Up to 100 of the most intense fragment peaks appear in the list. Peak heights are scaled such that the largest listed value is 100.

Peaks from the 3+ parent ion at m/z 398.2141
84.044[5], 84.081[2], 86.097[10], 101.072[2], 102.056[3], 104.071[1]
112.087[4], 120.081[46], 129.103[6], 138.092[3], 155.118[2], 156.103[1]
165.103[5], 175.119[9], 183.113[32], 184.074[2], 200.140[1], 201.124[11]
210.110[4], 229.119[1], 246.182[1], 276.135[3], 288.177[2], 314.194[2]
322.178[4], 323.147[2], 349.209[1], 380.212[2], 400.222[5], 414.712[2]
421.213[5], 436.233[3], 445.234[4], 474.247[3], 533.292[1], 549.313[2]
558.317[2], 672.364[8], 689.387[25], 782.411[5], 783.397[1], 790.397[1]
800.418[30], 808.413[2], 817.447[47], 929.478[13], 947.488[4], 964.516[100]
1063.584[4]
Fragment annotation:
175.119,y1
288.177,y4^2
689.387,y5
817.447,y6
964.516,y7
322.178,y7^3
1063.584,y8
229.119,b2
314.194,y2-NH3
445.234,y3-NH3
558.317,y4-NH3
672.364,y5-NH3
800.418,y6-NH3
947.488,y7-NH3
474.247,y7-NH3^2
102.056,a1
201.124,a2
276.135,int. FQ
84.044,immonium E-H2O
86.097,immonium L/I
101.072,immonium Q
112.087,immonium R-NH3
120.081,immonium F
What it could be:
1) EVFQNIMRR [0.99]
Formula: C51H85N17O14S
Calculated monoisotopic mass: 1191.6183 Da
Mass error: +1.8 ppm
Explained intensity: 76%
Protein's organism: Homo sapiens
Neutral mass: 1191.620 Da
Order not fixed by the main ion series: I6-R8

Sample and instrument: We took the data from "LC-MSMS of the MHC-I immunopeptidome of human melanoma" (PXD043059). Origin (species): Homo sapiens. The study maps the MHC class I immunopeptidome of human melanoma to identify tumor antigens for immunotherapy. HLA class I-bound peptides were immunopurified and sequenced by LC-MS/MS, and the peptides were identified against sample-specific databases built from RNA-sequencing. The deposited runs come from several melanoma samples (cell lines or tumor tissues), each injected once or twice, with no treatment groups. The sample: extract: MHC class I immunoprecipitated peptides. Enzyme field: none; sample not digested. Spectra from orbitrap.